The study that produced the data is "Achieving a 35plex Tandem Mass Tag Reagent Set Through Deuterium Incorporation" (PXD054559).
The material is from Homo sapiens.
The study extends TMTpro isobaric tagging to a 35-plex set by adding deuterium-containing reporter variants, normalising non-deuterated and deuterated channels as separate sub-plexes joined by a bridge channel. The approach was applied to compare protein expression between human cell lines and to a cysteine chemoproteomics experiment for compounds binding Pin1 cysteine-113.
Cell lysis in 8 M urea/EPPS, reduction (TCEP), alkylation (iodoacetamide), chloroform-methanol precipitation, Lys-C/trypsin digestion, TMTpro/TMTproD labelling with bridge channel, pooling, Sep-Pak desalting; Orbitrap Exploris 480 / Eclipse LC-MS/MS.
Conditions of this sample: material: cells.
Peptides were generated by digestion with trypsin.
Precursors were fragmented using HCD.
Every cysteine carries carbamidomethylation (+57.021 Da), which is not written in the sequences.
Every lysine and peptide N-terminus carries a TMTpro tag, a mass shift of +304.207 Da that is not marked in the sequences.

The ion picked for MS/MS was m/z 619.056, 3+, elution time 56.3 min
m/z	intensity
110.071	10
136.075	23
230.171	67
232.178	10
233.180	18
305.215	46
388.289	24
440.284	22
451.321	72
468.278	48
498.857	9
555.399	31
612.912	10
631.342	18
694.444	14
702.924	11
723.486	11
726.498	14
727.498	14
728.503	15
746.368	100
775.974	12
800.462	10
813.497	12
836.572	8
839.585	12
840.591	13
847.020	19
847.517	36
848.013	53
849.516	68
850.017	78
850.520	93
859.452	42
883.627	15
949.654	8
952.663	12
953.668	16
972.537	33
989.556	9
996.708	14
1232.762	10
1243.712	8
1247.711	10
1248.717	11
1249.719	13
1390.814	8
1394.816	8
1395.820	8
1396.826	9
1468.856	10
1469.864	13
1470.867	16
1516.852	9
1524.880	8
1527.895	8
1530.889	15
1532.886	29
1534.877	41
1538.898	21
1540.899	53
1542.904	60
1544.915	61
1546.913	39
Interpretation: YYDILKK (70%) or YYDIIKK (25%)
Precursor neutral mass: 1854.146 Da
Identified fragments under the best match: y1 = 451.321, y2 = 883.627, y3 = 996.708, y3^2+ = 498.857, y4^2+ = 555.399, y5^2+ = 612.912, y6^2+ = 694.444, b1 = 468.278, b2 = 631.342, b3 = 746.368, b4 = 859.452, b5 = 972.537, b6^2+ = 702.924, a1 = 440.284, Imm-Y = 136.075, tag ion = 305.215